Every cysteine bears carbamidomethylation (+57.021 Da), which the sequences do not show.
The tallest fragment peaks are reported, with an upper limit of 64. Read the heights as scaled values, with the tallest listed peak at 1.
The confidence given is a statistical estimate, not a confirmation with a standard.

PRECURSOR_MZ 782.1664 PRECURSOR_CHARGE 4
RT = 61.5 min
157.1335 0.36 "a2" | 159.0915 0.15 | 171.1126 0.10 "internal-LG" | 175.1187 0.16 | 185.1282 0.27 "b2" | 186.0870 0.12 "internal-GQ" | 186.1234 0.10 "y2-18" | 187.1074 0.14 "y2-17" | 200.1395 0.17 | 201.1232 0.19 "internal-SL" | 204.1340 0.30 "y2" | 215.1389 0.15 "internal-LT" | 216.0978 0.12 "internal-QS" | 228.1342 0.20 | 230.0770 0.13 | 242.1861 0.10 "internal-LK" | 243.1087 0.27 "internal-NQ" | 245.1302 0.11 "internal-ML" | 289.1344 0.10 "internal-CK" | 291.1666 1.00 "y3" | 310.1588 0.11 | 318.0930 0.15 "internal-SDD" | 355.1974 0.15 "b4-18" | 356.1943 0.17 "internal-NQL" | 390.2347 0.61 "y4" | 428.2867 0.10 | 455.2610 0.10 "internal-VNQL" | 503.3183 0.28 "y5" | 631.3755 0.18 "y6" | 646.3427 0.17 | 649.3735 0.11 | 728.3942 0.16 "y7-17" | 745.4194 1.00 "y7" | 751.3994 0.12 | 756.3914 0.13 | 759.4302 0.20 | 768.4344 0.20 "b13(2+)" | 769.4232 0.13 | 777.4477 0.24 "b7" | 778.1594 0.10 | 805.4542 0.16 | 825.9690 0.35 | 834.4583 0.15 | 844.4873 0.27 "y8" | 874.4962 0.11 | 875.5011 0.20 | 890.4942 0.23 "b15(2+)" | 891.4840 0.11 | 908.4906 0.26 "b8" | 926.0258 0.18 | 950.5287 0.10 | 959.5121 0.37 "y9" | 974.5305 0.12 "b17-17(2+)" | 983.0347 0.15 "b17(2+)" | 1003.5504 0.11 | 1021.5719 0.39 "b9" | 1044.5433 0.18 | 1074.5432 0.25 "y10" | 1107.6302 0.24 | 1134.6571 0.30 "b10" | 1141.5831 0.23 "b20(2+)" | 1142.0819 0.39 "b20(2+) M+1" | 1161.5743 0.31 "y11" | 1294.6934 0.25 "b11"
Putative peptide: ALTSLKYMLLCKIMLGQSDDVNQLVSGK, 99%
Modifications: only the fixed ones | Chemical formula: C136H233N35O42S3 | Monoisotopic mass: 3124.6334 Da | Matched intensity: 73% | Bond coverage: 18 of 27 | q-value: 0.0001 | From protein: 26S proteasome non-ATPase regulatory subunit 11 (Rpn6, Q7KLV9) | Residues: 247-274 | Species: Drosophila melanogaster

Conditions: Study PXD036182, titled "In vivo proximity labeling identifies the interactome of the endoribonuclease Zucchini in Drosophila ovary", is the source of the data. Taxonomy: Drosophila melanogaster. Experimental condition: material: ovary; genotype: transgenic Zucchini-TurboID; treatment: bait: Zucchini-TurboID; extract: streptavidin-enriched biotinylated peptides. The protein sample was treated with trypsin for digestion. Fragmentation was carried out by HCD, with Orbitrap Eclipse as the instrument.